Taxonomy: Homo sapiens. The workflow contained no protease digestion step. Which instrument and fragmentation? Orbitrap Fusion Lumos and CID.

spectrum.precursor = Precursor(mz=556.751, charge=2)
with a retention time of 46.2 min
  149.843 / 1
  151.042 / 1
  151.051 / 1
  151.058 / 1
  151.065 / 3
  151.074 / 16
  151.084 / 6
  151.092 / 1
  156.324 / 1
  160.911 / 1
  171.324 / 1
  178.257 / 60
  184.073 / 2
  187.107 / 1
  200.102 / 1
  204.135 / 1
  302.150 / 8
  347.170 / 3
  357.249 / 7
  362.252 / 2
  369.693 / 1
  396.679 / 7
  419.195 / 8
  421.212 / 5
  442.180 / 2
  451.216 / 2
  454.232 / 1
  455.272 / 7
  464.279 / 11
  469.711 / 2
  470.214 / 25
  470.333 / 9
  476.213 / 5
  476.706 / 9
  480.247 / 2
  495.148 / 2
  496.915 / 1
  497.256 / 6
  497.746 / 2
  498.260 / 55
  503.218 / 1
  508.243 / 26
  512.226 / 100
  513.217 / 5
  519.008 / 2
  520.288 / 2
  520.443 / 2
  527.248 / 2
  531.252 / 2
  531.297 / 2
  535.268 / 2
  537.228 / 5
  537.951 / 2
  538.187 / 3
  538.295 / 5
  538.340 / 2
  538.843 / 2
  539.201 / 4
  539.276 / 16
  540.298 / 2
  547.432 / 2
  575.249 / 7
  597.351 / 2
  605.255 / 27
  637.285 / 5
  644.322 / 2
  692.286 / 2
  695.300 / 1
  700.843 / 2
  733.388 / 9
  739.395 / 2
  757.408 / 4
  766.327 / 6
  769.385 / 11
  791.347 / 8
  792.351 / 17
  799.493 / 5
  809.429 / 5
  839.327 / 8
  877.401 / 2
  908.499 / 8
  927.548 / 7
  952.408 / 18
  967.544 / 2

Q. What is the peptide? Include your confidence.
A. AQFEESM[Oxidation]IAA (99%)

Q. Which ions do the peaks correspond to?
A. 605.255 (b5), 508.243 (y5), 952.408 (b8), 839.327 (b7), 766.327 (y7), 637.285 (y6), 421.212 (y4), 476.213 (b4), 347.170 (b3), 692.286 (b6), 200.102 (b2)

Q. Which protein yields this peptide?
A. Pre-mRNA-splicing factor SYF1 (XAB2, Q9HCS7), residues 300 to 309.

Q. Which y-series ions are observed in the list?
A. y4, y5, y6 and y7.

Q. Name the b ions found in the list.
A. b2, b3, b4, b5, b6, b7 and b8.

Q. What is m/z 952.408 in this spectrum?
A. The peak at m/z 952.408 is the ion b8, which here means the first 8 residues (AQFEESMI), charge 1+.